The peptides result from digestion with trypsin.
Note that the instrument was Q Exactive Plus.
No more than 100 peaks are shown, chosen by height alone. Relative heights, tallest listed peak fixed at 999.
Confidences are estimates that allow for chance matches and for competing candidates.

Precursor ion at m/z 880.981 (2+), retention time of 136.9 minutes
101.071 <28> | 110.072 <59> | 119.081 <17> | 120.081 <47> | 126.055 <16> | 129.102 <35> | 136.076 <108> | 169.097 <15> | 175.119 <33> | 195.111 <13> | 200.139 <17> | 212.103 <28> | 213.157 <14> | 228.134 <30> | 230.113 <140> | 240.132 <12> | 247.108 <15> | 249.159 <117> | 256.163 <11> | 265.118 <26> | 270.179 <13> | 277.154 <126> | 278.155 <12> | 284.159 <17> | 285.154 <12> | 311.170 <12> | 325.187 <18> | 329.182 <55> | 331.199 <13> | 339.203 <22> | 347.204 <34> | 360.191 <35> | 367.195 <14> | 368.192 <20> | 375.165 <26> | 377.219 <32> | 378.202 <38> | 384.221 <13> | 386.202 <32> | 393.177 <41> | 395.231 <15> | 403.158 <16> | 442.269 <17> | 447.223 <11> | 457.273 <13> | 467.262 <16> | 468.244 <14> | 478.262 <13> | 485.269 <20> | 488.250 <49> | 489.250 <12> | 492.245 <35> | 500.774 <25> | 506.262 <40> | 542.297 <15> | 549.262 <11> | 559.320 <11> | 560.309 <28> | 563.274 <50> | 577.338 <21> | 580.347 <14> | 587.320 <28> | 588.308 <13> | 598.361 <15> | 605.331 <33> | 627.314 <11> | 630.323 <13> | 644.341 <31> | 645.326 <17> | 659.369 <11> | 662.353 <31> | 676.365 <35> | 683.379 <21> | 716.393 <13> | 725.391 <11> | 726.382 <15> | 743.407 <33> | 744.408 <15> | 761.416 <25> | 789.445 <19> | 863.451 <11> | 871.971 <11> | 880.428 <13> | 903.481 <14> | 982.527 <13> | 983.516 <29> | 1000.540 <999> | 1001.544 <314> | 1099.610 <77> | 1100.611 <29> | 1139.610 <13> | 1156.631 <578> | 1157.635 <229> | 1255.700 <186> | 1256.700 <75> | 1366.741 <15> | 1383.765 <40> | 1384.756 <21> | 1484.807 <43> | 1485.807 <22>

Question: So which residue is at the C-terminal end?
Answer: Arginine, written R.

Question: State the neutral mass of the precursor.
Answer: Multiplying (m/z − 1.00728) by 2 gives a neutral mass of 1759.947 Da.

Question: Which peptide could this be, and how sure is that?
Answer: LYTQVGVPNLLSEATR
Probability: 0.99

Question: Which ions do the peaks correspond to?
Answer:
- Imm-Q, 101.07
- Imm-Y, 136.08
- y1, 175.12
- int. QV-CO, 200.14
- int. PN, 212.10
- int. QV, 228.13
- int. TQ, 230.11
- int. YT-H2O, 247.11
- a2, 249.16
- int. VGV, 256.16
- int. YT, 265.12
- b2, 277.15
- b2 13C, 278.16
- int. QVG, 285.15
- int. VPN, 311.17
- int. PNL, 325.19
- int. TQV, 329.18
- y3, 347.20
- b3-H2O, 360.19
- int. GVPN, 368.19
- int. YTQ-H2O, 375.17
- b3, 378.20
- int. QVGV, 384.22
- int. TQVG, 386.20
- int. YTQ, 393.18
- a4, 478.26
- b4-H2O, 488.25
- b4-H2O 13C, 489.25
- int. YTQV, 492.25
- y9^2, 500.77
- b4, 506.26
- y5, 563.27
- a5, 577.34
- b5-H2O, 587.32
- b5-NH3, 588.31
- b5, 605.33
- b6-H2O, 644.34
- b6-NH3, 645.33
- b6, 662.35
- y6, 676.37
- y13-H2O^2, 683.38
- b7-H2O, 743.41
- b7-H2O 13C, 744.41
- b7, 761.42
- y7, 789.45
- parent-H2O^2, 871.97
- y8, 903.48
- y9-H2O, 982.53
- y9-NH3, 983.52
- y9, 1000.54
- y9 13C, 1001.54
- y10, 1099.61
- y10 13C, 1100.61
- y11-NH3, 1139.61
- y11, 1156.63
- y11 13C, 1157.64
- y12, 1255.70
- y12 13C, 1256.70
- y13-NH3, 1366.74
- y13, 1383.77
- y14, 1484.81
- y14 13C, 1485.81

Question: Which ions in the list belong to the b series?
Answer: b2, b3, b4, b5, b6 and b7.

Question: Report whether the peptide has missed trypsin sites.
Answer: Count: 0.

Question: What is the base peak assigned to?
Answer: Ion: y9. m/z: 1000.540. Corresponds to the last 9 residues (PNLLSEATR), charge 1+.

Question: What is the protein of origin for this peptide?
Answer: AAEL000344-PA (AaeL_AAEL000344, A0A1S4EVK5), residues 214 to 229.